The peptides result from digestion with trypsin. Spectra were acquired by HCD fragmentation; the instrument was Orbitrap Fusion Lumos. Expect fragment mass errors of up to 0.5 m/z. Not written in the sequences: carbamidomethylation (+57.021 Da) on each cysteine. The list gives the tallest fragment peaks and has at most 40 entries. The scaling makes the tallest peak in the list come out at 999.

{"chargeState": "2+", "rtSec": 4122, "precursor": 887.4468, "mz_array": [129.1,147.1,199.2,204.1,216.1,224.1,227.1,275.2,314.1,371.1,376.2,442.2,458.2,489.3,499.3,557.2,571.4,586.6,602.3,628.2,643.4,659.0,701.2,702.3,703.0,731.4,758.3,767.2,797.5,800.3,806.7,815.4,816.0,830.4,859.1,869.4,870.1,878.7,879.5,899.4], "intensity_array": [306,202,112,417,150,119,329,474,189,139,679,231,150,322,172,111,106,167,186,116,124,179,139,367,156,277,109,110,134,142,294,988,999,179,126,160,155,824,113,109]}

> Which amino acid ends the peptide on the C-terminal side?
That is lysine (K).

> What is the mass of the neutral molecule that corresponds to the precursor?
Neutral mass = 2 × (m/z − 1.00728) = 1772.879 Da.

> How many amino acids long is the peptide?
Residues: 17.

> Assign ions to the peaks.
y1-H2O+	129.1
y1+	147.1
y2+	204.1
b3-H2O+	224.1
y3+	275.2
b4+	371.1
y4+	376.2
b5+	458.2
y5+	489.3
y6+	602.3
b12++	643.4
y12++	659.0
b7+	701.2
y13++	702.3
y7+	731.4
y14++	767.2
b8+	815.4
y8+	830.4
y16++	859.1
parent-H2O++	878.7

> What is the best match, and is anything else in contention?
GSPESKDNEVELLTAGK
How sure: high, 99%

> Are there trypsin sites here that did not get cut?
1: after K6.

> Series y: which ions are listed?
y1, y2, y3, y4, y5, y6, y7, y8, y12, y13, y14 and y16.

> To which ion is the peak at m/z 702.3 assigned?
m/z 702.3, ion y13++, the last 13 residues (SKDNEVELLTAGK), charge 2+.